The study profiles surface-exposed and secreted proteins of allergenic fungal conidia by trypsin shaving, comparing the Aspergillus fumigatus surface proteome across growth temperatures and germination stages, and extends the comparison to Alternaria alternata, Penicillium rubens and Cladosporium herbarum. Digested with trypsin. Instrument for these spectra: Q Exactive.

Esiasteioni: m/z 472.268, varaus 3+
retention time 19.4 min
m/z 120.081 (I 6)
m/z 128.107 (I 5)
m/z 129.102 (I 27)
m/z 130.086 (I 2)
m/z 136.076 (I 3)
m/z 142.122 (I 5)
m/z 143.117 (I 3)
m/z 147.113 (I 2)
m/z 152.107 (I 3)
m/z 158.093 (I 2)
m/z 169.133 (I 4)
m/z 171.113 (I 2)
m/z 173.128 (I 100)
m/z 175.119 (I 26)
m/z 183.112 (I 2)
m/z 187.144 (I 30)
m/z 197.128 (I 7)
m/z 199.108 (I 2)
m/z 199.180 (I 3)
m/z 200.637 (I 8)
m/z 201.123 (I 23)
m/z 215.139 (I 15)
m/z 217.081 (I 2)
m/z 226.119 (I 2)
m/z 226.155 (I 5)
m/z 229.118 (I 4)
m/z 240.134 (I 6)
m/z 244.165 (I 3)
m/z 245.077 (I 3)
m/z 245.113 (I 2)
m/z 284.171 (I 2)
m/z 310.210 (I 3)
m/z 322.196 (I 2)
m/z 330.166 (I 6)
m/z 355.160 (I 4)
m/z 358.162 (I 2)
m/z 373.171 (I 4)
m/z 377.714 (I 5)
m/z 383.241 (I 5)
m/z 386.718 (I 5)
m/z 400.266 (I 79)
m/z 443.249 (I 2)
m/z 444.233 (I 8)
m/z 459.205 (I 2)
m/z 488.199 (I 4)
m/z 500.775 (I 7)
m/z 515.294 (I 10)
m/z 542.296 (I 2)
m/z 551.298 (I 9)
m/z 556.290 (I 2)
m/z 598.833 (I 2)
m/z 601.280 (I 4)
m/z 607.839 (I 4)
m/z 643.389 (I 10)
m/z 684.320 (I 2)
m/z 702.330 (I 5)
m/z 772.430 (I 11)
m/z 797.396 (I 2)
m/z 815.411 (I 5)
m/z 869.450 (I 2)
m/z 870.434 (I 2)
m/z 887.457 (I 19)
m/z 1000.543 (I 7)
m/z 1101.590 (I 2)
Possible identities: {"SLLTLDEKDPKR": "99%"}
Molecular formula: C61H107N17O21
Calculated mass: 1413.7827 Da
Intensity explained: 81%
Cleavages seen: 9 of 11
Protein: 40S ribosomal protein (AA0117_g11845, A0A177E3R1)
Protein positions: 56-67
Measured neutral mass: 1413.782 Da
Fragment ions: [(175.119, "y1"), (400.266, "y3"), (200.637, "y3^2"), (515.294, "y4"), (643.389, "y5"), (322.196, "y5^2"), (772.430, "y6"), (386.718, "y6^2"), (887.457, "y7"), (444.233, "y7^2"), (1000.543, "y8"), (500.775, "y8^2"), (1101.590, "y9"), (551.298, "y9^2"), (607.839, "y10^2"), (201.123, "b2"), (158.093, "y1-NH3"), (383.241, "y3-NH3"), (377.714, "y6-H2O^2"), (869.450, "y7-H2O"), (870.434, "y7-NH3"), (542.296, "y9-H2O^2"), (598.833, "y10-H2O^2"), (183.112, "b2-H2O"), (173.128, "a2"), (187.144, "internal-LT-CO"), (197.128, "internal-LT-H2O"), (215.139, "internal-LT"), (217.081, "internal-DE-CO"), (226.155, "internal-PK"), (229.118, "internal-LD"), (245.077, "internal-DE"), (330.166, "internal-TLD"), (355.160, "internal-DEK-H2O"), (358.162, "internal-LDE"), (373.171, "internal-DEK"), (443.249, "internal-LTLD"), (459.205, "internal-TLDE"), (488.199, "internal-DEKD")]